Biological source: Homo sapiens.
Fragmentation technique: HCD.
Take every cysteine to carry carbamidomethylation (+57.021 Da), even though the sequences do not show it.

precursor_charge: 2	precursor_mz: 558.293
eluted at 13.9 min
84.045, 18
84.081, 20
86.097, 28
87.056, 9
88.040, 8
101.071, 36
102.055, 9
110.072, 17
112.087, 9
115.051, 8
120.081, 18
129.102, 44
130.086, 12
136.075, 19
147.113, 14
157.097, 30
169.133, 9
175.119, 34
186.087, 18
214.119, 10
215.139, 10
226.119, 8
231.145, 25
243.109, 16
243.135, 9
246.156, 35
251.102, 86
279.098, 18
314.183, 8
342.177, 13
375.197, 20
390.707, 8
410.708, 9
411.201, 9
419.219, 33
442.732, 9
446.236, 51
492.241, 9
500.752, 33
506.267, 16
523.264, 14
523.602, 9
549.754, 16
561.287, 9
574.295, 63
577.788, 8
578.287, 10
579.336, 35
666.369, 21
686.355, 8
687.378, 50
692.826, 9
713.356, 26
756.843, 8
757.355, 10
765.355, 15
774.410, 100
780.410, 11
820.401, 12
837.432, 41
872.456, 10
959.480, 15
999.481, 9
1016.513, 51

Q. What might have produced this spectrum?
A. {"VGGQSLQAEAR": "99%"}

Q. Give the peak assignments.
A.
  175.119 y1
  246.156 y2
  375.197 y3
  446.236 y4
  574.295 y5
  687.378 y6
  774.410 y7
  1016.513 y10
  157.097 b2
  214.119 b3
  342.177 b4
  442.732 y8-H2O++
  999.481 y10-NH3
  411.201 b5-H2O
  129.102 a2
  314.183 a4
  87.056 internal GG-CO
  115.051 internal GG
  186.087 internal GQ
  243.109 internal GGQ
  84.045 imm. E-H2O
  86.097 imm. L/I
  101.071 imm. Q
  102.055 imm. E
  112.087 imm. R-NH3

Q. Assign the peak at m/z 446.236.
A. What appears at m/z 446.236 is y4, namely the last 4 residues (AEAR), charge 1+.

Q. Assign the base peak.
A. That's y7 at m/z 774.410, in other words the last 7 residues (SLQAEAR), charge 1+.